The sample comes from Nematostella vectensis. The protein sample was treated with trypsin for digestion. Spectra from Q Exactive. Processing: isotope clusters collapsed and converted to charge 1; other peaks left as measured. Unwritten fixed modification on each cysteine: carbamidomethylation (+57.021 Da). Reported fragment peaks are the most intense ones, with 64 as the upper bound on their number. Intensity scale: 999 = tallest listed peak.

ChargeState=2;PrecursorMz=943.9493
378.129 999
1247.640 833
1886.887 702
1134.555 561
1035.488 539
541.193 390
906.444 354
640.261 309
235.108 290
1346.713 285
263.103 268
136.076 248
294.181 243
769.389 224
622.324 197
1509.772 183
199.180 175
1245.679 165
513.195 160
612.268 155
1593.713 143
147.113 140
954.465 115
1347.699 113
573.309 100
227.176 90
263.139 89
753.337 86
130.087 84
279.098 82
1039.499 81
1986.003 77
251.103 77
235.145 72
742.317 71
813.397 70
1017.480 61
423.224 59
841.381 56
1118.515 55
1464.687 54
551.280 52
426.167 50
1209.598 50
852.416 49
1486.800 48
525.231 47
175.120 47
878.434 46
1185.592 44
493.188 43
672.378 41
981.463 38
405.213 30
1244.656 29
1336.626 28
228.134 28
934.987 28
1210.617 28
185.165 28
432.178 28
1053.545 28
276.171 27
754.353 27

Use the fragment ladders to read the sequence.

At charge 2+, a precursor m/z of 943.9493 gives a neutral mass of 1885.884 Da.

Beginning at water plus a proton (19.018), read the y ions from the C-terminus:
y1 147.113: +128.095 = K
y2 294.181: +147.068 = F
y3 423.224: +129.043 = E
y4 551.280: +128.056 = Q
y5 622.324: +71.044 = A
y6 769.389: +147.065 = F
y7 906.444: +137.055 = H
y8 1035.488: +129.044 = E
y9 1134.555: +99.067 = V
y10 1247.640: +113.085 = L/I
y11 1346.713: +99.073 = V
y12 1509.772: +163.059 = Y
Taking the last y ion from MH+ leaves 377.12 = residues left unassigned

Stepping through the b ions from the N-terminus, beginning from a proton (1.007):
b2 263.103: +262.096 = possibly D + F, or M + M
b3 378.129: +115.026 = D
b4 541.193: +163.064 = Y
b5 640.261: +99.068 = V
b6 753.337: +113.076 = L/I
b7 852.416: +99.079 = V
b8 981.463: +129.047 = E
b9 1118.515: +137.052 = H
b11 1336.626: +218.111 = possibly A + F
b12 1464.687: +128.061 = Q
b13 1593.713: +129.026 = E
From: last b ion; to: whole peptide (MH+ - H2O); difference: 275.17 = possibly F + K

That gives [gap 262.096]DYVLVEHFAQEFK; these steps do not settle the rest. Leu and Ile weigh the same, so both are written L.

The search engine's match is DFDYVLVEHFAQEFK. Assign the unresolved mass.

262.096 = DF (calculated 262.095)
Calculated mass 1885.889 Da; observed 1885.884 Da.

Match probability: 0.99
Fragment assignments: 147.11 y1 | 294.18 y2 | 423.22 y3 | 551.28 y4 | 622.32 y5 | 769.39 y6 | 906.44 y7 | 1035.49 y8 | 1134.56 y9 | 1247.64 y10 | 1346.71 y11 | 1509.77 y12 | 263.10 b2 | 378.13 b3 | 541.19 b4 | 640.26 b5 | 753.34 b6 | 852.42 b7 | 981.46 b8 | 1118.52 b9 | 1336.63 b11 | 1464.69 b12 | 1593.71 b13 | 130.09 y1-NH3 | 276.17 y2-H2O | 405.21 y3-H2O | 1017.48 y8-H2O | 235.11 a2 | 513.20 a4 | 612.27 a5 | 1886.89 precursor | 235.15 int. YV-CO | 251.10 int. DY-CO | 263.14 int. YV | 279.10 int. DY | 426.17 int. FDY | 525.23 int. FDYV | 136.08 imm. Y